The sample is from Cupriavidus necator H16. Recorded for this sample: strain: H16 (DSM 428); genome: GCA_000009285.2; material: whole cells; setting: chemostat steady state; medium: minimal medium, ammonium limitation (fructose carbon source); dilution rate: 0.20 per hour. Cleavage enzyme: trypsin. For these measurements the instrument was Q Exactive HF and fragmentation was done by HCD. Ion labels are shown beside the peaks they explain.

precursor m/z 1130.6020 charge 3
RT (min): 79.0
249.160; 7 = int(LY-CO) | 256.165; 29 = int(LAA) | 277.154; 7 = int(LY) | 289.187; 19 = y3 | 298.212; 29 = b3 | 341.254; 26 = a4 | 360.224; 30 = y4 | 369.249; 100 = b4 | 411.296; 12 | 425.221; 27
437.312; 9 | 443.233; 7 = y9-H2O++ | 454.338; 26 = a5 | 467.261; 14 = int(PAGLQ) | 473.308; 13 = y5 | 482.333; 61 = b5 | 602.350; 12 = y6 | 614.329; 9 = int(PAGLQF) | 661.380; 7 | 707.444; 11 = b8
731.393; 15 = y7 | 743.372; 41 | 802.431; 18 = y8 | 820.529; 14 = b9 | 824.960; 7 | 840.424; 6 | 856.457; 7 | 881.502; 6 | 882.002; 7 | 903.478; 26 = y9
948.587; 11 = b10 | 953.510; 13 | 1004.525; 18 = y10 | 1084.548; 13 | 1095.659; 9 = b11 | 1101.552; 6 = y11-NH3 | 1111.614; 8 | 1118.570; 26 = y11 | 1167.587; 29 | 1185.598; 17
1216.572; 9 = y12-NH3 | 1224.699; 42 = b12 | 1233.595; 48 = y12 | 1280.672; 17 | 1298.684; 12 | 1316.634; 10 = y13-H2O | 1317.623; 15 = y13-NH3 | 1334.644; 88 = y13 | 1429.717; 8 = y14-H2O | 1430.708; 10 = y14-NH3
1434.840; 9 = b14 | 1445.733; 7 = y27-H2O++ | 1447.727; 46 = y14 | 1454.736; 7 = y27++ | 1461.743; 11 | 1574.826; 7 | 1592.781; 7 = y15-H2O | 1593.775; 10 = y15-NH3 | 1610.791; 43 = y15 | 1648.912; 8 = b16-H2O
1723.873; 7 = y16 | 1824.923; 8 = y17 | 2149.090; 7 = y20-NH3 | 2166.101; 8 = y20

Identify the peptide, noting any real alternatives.
1. ILAALPAGLQFEPLMTLYLTDNTTAEEIAAAK (99%)

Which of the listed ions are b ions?
b3, b4, b5, b8, b9, b10, b11, b12 and b14.

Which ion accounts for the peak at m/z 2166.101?
The signal at m/z 2166.101 corresponds to y20, namely the last 20 residues (PLMTLYLTDNTTAEEIAAAK), charge 1+.

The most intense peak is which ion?
The signal at m/z 369.249 corresponds to b4, namely the first 4 residues (ILAA), charge 1+.